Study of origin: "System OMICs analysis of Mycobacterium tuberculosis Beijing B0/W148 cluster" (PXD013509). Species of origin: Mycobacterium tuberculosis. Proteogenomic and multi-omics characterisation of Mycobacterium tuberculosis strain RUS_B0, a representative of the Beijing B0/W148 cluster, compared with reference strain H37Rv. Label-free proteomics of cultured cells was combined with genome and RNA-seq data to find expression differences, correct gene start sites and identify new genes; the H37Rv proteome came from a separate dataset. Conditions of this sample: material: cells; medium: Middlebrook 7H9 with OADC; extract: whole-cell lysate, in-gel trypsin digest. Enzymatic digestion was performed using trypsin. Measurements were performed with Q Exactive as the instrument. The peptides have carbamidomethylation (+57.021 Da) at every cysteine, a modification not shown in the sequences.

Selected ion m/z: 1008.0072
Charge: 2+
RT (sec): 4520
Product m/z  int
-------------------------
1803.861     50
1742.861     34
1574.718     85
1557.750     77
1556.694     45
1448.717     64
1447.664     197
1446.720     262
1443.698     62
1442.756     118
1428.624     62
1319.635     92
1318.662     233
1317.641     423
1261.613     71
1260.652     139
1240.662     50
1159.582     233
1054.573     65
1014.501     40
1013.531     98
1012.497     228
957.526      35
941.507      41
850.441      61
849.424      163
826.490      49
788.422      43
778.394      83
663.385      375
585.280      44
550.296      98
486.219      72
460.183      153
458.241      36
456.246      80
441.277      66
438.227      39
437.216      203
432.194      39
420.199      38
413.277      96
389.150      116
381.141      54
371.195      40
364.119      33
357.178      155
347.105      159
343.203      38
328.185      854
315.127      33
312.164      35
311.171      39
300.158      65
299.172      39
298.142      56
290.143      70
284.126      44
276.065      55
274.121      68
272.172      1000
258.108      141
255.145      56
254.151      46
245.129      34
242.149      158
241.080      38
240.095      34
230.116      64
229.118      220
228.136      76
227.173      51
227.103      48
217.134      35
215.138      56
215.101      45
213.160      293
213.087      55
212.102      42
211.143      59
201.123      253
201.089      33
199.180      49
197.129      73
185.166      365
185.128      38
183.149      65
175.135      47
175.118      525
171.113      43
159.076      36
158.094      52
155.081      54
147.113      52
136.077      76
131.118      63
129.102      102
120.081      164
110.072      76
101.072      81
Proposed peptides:
* IVDLQEGTFYADLIFDR, 0.99
Calculated mass: 2014.0048 Da
Precursor error: -2.4 ppm
Protein's organism: Mycobacterium tuberculosis
Peak annotations: y1 (175.118); y2 (290.143); y3 (437.216); y4 (550.296); y5 (663.385); y6 (778.394); y8 (1012.497); y9 (1159.582); y11 (1317.641); y13 (1574.718); b2 (213.160); b3 (328.185); b4 (441.277); y1-NH3 (158.094); y13-NH3 (1557.750); b13-NH3 (1448.717); a2 (185.166); a4 (413.277); internal QEG (315.127); internal DLQ (357.178); internal VDLQ (456.246); internal DLQE (486.219); immonium Q (101.072); immonium F (120.081); immonium Y (136.077)